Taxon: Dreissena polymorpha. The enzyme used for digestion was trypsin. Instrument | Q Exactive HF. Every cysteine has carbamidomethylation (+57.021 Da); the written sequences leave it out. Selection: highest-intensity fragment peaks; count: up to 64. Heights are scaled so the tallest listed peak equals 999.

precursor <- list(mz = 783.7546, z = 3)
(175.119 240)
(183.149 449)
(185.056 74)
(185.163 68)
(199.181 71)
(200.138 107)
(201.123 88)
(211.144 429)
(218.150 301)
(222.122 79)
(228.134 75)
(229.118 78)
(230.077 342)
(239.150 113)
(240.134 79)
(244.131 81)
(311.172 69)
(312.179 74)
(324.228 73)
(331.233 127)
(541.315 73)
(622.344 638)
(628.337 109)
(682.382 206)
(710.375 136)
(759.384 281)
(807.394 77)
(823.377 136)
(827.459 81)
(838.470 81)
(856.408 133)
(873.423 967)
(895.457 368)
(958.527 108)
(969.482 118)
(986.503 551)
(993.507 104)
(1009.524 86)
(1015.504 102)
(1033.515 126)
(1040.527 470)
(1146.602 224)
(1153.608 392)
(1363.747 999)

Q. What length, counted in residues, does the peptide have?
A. 22 residues.

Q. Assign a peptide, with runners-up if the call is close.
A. KQGGLGSMNIPILSDKTYDIAK (prob. 0.99)

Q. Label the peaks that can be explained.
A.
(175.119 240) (?)
(183.149 449) (IP-28 internal)
(185.056 74) (?)
(185.163 68) (?)
(199.181 71) (?)
(200.138 107) (y2-18)
(201.123 88) (y2-17)
(211.144 429) (IP internal)
(218.150 301) (y2)
(222.122 79) (?)
(228.134 75) (NI internal)
(229.118 78) (DI internal)
(230.077 342) (?)
(239.150 113) (b2-18)
(240.134 79) (b2-17)
(244.131 81) (DK internal)
(311.172 69) (?)
(312.179 74) (?)
(324.228 73) (IPI internal)
(331.233 127) (y3)
(541.315 73) (b6)
(622.344 638) (?)
(628.337 109) (b7)
(682.382 206) (y12(2+))
(710.375 136) (y6)
(759.384 281) (b8)
(807.394 77) (?)
(823.377 136) (?)
(827.459 81) (?)
(838.470 81) (y7)
(856.408 133) (b9-17)
(873.423 967) (b9)
(895.457 368) (?)
(958.527 108) (?)
(969.482 118) (b10-17)
(986.503 551) (b10)
(993.507 104) (?)
(1009.524 86) (y19-18(2+))
(1015.504 102) (?)
(1033.515 126) (?)
(1040.527 470) (y9)
(1146.602 224) (?)
(1153.608 392) (y10)
(1363.747 999) (y12)

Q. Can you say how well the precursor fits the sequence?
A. theoretical_mz=783.7543; error=+0.4 ppm.

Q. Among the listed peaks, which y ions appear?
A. y2, y3, y6, y7, y9, y10 and y12.

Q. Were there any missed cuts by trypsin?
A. Uncut after K1 and K16; total 2.

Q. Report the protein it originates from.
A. Thioredoxin peroxidase (DPMN_083120, A0A9D4BHY5), residues 92 to 113.